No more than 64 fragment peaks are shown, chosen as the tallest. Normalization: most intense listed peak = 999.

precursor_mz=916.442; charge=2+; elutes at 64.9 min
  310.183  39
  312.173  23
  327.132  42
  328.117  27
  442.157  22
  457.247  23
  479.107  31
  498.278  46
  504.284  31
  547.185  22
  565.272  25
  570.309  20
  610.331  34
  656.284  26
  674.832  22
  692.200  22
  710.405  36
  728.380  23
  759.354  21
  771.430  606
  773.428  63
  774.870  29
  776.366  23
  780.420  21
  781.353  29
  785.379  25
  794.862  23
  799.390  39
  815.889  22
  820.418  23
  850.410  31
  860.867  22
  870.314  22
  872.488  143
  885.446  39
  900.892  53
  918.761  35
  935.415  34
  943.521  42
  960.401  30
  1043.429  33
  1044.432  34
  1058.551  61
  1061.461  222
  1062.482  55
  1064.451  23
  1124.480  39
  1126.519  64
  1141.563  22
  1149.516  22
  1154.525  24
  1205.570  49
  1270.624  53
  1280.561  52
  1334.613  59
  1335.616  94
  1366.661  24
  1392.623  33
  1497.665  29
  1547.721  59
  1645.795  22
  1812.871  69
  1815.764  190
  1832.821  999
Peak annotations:
504.284  y4
771.430  y7
872.488  y8
943.521  y9
960.401  b9
1043.429  b10-H2O
1044.432  b10-NH3
1058.551  y10
1061.461  b10
1205.570  y11
1270.624  y12-CH4SO
1334.613  y12
1335.616  y12 iso1
1547.721  y14
Match: GQVNVEM[Oxidation]DATPGIDLTR
Confidence in the match: 99%
PTMs: oxidation on M7; Molecular formula: C75H126N22O29S; Monoisotopic mass: 1830.8782 Da; Intensity explained: 36%; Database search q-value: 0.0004; Protein's organism: Homo sapiens; Stretches of unproven order: G1-V3, N4-V5, P11-I13, D14-R17

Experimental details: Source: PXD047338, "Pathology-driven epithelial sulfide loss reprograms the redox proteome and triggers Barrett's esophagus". Species sampled: Homo sapiens. The sample: material: esophageal biopsy. The protease here was trypsin. What were the spectra measured on? timsTOF Pro 2.